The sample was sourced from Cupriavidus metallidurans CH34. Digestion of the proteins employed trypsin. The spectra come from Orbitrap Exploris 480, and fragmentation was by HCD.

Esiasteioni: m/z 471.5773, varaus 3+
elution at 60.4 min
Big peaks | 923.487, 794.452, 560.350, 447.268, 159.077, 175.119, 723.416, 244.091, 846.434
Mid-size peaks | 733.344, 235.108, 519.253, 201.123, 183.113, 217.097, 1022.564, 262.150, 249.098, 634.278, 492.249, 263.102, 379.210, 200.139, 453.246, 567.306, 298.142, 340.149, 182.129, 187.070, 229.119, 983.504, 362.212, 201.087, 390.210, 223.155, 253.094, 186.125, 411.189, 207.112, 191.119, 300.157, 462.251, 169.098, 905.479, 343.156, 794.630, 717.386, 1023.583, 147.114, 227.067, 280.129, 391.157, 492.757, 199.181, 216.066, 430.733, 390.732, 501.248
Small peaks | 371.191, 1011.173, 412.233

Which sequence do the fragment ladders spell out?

The precursor sits at m/z 471.5773 with charge 3+, so the neutral mass is 1411.710 Da.

y ladder from the C-terminus, baseline water + proton = 19.018:
y1 175.119: +156.101 = R
y2 262.150: +87.031 = S
y3 447.268: +185.118 = K(+57.02)
y4 560.350: +113.082 = L/I
y5 723.416: +163.066 = Y
y6 794.452: +71.036 = A
y7 923.487: +129.035 = E
y8 1022.564: +99.077 = V
Difference between MH+ and the last y ion: 390.15 = a gap of unknown composition

Reading the b ions from the N-terminus, with a proton (1.007) as the start:
b2 263.102: +262.095 = possibly D + F, or M + M
b3 391.157: +128.055 = Q

So far the sequence reads (262.095 Da)QVEAYLK[Carbamidomethyl]SR, with masses in place of the unread parts. L stands for leucine or isoleucine, which have the same mass.

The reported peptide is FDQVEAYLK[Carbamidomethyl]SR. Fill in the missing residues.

Gap 262.095 -> FD (262.095)
Calculated mass 1411.710 Da; observed 1411.710 Da.

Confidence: highly likely, 90%
What each peak is: 175.119 [y1], 201.087 [internal-EA], 201.123 [internal-VE-CO], 229.119 [internal-VE], 235.108 [a2], 244.091 [internal-DQ], 262.150 [y2], 263.102 [b2], 300.157 [internal-VEA], 362.212 [y5²⁺], 391.157 [b3], 447.268 [y3], 453.246 [y7-H2O²⁺], 462.251 [y7²⁺], 560.350 [y4], 567.306 [y9-NH3²⁺], 723.416 [y5], 794.452 [y6], 905.479 [y7-H2O], 923.487 [y7], 1022.564 [y8]